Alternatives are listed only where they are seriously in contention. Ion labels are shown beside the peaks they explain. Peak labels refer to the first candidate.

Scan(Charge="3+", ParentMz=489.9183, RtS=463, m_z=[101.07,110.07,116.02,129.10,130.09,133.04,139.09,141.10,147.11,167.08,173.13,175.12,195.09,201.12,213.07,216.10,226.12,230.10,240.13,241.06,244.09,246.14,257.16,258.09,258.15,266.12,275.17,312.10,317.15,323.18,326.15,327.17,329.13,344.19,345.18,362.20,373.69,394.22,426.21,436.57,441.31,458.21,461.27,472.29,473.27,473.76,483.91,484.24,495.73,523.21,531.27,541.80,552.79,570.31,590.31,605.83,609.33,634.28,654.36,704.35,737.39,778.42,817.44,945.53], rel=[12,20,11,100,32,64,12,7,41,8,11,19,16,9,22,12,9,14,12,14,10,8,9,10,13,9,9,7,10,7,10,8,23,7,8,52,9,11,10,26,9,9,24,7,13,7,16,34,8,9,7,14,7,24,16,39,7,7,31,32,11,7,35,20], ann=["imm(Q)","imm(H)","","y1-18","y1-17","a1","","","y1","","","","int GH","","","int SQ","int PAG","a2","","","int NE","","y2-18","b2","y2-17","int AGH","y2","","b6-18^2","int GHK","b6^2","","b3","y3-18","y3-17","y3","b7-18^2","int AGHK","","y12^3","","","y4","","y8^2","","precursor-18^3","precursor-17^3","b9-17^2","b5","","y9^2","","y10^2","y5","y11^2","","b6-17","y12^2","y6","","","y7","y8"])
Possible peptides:
1) C(cam)PAGHKLNEVSQK (prob. 0.99)
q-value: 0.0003; Source protein: Fibrillin-1 (FBN1, P35555); Position in protein: 273-285; Order not fixed by the main ion series: none

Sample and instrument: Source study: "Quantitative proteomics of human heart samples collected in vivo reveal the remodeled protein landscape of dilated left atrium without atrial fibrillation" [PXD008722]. The sample was obtained from Homo sapiens. Experimental condition: material: right atrium biopsy; clinical group: mitral valve regurgitation; fraction: 10. Cleavage enzyme: trypsin. The fragmentation method was HCD, and the measurements were made on Q Exactive.